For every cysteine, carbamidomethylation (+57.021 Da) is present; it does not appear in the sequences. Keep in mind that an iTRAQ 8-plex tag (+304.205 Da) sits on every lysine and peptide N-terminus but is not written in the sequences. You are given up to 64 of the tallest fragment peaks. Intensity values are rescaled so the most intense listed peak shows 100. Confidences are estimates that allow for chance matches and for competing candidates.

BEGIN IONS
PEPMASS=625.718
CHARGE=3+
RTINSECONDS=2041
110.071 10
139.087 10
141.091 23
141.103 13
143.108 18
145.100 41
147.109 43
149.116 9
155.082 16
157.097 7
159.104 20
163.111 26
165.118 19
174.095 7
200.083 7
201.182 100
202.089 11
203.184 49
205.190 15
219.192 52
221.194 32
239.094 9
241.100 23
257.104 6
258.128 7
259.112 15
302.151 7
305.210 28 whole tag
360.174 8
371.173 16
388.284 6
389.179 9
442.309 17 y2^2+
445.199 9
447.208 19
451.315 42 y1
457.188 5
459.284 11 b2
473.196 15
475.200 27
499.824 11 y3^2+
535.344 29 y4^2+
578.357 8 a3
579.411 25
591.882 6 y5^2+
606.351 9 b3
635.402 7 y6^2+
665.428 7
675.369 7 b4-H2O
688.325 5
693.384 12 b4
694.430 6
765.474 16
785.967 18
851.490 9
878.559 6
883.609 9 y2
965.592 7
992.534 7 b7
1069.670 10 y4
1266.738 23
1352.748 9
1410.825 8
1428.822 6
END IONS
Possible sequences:
1. PGFSIADKK (99%)
Modifications: only the fixed ones
Monoisotopic mass: 1874.1394 Da
Bonds covered: 7 of 8
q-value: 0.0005
Precursor neutral mass: 1874.132 Da

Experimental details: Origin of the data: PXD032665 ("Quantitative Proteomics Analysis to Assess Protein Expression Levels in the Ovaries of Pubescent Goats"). The specimen is from Capra hircus. Experimental condition: strain: Anhui white goat; material: ovary; itraq mix: prepubertal and pubertal ovaries. Peptides were generated by digestion with trypsin. Spectra were acquired on Q Exactive HF.